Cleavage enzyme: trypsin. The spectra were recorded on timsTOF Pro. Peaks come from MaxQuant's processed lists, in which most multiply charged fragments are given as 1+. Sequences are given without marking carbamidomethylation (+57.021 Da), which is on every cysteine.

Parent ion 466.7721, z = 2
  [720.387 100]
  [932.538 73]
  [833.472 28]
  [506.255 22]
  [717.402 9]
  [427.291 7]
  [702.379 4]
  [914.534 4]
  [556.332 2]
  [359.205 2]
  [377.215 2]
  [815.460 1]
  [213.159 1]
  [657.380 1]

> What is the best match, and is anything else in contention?
VIK[+86.0368]ETTR
How sure: 0.90

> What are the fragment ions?
b2 at 213.159, y3-H2O at 359.205, y3 at 377.215, b3 at 427.291, y4 at 506.255, b4 at 556.332, b5 at 657.380, y5-H2O at 702.379, y5 at 720.387, y6-H2O at 815.460, y6 at 833.472, parent at 932.538

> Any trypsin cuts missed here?
None.

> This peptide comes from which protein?
Mitochondrial carrier homolog 2 (Mtch2, Q791V5), residues 120 to 126.

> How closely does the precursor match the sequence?
The expected m/z is 466.7742, making the error -4.5 ppm.